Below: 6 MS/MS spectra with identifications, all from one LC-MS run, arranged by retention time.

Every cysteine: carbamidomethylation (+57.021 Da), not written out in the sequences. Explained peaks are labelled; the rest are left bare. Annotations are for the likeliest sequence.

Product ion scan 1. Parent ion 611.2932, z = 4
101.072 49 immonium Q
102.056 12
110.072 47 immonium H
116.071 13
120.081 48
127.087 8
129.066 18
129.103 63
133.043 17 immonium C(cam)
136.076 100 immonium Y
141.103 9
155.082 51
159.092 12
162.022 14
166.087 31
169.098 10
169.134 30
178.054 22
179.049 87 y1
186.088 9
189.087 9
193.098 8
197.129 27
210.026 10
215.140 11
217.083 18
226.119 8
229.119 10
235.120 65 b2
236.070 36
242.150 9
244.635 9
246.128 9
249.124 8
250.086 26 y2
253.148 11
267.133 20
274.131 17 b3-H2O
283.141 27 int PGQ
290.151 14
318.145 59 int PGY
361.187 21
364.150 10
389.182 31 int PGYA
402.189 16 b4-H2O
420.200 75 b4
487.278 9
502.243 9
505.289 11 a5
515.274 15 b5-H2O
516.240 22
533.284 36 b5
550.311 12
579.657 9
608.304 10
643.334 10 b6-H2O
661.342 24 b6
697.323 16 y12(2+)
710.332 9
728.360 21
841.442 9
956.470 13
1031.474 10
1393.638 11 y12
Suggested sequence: HPGQIQPGYAPVLDCHTAHIAC
Confidence: 90%
Formula: C106H160N32O31S2
Monoisotopic mass: 2441.1369 Da
Stretches of unproven order: H1-P2, G3-Q4, P7-A10, P11-I20

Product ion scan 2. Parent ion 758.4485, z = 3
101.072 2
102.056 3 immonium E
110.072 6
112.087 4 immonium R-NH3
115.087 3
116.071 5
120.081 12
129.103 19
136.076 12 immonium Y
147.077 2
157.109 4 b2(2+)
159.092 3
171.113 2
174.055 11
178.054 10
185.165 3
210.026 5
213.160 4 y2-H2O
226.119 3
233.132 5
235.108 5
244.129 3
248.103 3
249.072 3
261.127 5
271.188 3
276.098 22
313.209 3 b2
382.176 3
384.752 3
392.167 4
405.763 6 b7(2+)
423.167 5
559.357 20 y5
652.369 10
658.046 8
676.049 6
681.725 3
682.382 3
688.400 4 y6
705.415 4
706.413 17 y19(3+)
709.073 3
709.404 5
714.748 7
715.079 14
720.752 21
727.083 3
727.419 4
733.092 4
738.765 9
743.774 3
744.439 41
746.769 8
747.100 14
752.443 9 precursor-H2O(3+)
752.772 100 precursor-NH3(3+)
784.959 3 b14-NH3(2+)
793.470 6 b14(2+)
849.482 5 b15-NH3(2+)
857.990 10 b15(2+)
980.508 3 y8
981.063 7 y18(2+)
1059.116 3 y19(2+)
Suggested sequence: RRGGVKRISGLIYEETRAVL
Confidence: 90%
Formula: C99H173N33O28
Monoisotopic mass: 2272.3128 Da
Stretches of unproven order: G3-R7, I8-I12, Y13-E14, T16-L20

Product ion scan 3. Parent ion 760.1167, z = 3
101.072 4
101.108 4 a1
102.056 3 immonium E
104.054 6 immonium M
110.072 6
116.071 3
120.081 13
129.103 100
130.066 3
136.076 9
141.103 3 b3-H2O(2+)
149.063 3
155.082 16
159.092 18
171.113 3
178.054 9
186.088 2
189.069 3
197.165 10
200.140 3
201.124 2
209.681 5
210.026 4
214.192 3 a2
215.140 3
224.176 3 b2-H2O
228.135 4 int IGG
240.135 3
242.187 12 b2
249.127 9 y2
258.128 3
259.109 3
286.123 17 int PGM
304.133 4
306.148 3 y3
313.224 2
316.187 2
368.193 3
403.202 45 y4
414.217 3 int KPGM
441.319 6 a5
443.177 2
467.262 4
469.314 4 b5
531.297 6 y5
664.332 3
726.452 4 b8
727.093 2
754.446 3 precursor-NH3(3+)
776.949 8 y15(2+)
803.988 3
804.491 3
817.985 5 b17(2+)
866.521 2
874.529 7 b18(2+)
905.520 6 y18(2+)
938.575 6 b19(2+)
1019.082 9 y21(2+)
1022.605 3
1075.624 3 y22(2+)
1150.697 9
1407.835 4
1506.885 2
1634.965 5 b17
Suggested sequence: KIGGIGTVPVGRVETGILKPGMV
Confidence: 90%
Formula: C102H180N28O28S
Monoisotopic mass: 2277.3243 Da
Stretches of unproven order: G3-I5, G6-V8, P9-I17, M22-V23

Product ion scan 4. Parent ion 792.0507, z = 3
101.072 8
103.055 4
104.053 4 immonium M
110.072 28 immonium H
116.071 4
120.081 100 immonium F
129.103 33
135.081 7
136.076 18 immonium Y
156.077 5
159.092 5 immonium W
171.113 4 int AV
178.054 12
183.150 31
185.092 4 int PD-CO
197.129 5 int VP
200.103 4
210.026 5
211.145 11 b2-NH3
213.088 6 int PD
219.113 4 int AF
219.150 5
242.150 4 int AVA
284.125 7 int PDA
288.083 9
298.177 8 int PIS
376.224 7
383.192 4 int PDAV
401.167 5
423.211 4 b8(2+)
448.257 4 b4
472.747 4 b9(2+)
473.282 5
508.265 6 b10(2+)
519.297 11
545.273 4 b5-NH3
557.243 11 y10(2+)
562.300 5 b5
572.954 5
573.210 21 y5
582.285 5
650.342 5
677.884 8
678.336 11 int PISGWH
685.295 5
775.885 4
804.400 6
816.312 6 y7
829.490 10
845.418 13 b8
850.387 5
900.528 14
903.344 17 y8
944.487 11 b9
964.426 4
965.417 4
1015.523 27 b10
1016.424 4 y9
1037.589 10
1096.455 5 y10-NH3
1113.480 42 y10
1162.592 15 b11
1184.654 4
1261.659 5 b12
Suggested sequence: KVGYNPDAVAFVPISGWHGDNM
Confidence: 99%
Formula: C108H156N28O31S
Monoisotopic mass: 2373.1212 Da
Stretches of unproven order: K1-Y4, P6-A8, G16-W17, H18-M22

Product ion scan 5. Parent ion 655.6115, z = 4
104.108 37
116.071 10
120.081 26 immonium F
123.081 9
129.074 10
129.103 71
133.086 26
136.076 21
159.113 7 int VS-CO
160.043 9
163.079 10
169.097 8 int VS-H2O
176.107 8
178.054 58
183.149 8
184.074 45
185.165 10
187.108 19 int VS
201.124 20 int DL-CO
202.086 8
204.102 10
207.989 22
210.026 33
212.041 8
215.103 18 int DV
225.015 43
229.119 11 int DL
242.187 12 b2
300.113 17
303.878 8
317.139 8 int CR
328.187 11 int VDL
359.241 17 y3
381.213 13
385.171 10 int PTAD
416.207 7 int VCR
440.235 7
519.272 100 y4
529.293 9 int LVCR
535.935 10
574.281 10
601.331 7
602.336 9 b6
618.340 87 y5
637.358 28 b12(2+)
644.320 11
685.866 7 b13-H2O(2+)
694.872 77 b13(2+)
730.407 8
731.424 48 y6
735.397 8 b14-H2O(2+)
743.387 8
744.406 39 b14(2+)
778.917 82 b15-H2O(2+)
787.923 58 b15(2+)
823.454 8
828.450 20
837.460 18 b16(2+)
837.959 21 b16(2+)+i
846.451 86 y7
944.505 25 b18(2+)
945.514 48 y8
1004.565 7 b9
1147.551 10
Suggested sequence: KLTGMAFRVPTADVSVVDLVCRLA via the M+1 peak
Confidence: 99%
Formula: C115H196N32O33S2
Monoisotopic mass: 2617.4084 Da
Stretches of unproven order: K1-L2, T3-A6, F7-V9, P10-A12, R22-A24

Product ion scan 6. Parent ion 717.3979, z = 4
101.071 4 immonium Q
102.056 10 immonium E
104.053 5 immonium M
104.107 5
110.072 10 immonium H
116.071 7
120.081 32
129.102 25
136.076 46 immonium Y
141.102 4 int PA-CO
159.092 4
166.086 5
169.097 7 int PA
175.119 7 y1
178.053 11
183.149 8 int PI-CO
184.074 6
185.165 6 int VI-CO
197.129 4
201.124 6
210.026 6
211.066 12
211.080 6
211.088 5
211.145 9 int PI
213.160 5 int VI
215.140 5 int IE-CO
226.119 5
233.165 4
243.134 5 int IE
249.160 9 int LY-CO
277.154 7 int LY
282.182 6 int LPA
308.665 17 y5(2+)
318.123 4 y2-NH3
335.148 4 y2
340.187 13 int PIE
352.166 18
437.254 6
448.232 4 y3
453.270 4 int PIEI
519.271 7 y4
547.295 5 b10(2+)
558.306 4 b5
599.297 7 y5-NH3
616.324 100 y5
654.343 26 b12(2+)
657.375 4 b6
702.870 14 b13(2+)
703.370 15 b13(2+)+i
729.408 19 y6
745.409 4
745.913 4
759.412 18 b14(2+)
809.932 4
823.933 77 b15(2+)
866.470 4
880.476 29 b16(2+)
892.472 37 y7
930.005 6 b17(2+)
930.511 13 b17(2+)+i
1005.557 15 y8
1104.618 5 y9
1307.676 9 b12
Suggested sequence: KAQMVVIAHDVDPIEIVLYLPALCR via the M+3 peak
Confidence: 99%
Formula: C130H215N33O35S2
Monoisotopic mass: 2862.5500 Da
Stretches of unproven order: K1-V5, I7-D10, V11-D12

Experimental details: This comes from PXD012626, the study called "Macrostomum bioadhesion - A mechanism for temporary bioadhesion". Source organism: Macrostomum lignano. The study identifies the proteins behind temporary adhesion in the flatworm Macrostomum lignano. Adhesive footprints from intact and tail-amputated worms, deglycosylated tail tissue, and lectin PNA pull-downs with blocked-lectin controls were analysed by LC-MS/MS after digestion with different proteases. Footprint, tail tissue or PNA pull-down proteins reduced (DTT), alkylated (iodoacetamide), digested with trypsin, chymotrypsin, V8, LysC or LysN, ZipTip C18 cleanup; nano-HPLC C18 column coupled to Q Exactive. Recorded for this sample: strain: DV1; material: tail tissue; extract: deglycosylated. Protein digestion was performed with Lys-N. Data were collected with HCD fragmentation on Q Exactive.